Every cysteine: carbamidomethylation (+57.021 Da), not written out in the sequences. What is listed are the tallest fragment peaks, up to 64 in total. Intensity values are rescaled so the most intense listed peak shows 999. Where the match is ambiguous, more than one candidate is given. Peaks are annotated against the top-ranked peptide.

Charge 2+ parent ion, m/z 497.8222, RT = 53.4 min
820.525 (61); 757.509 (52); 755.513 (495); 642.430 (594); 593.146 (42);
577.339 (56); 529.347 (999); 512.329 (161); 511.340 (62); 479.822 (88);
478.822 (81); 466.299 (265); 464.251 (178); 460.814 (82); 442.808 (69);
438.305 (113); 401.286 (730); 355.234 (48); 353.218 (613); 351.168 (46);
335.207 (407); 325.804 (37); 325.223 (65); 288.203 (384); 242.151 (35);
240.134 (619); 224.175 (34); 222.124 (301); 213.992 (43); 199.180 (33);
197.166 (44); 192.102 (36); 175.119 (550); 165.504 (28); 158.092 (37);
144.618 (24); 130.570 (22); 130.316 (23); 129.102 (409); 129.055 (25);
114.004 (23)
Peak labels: 158.092 y1-NH3 | 175.119 y1 | 222.124 b2-H2O | 240.134 b2 | 242.151 int. LQ | 288.203 y2 | 325.223 a3 | 335.207 b3-H2O | 353.218 b3 | 355.234 int. LLQ | 401.286 y3 | 438.305 a4 | 466.299 b4 | 529.347 y4 | 577.339 b5-NH3 | 642.430 y5 | 755.513 y6 | 820.525 b7
Putative peptide: [Gln->pyro-Glu]-QKLLQLLR (prob. 99%)
Chemical formula: C46H83N13O11
Calculated monoisotopic mass: 993.6335 Da
Precursor error: -3.7 ppm
Share of listed intensity explained: 79%
Bonds covered: 6 of 7
Order taken from the database: Q1-K2

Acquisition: organism=Homo sapiens. Peptides were produced with trypsin as the protease. MS/MS fragmentation: HCD.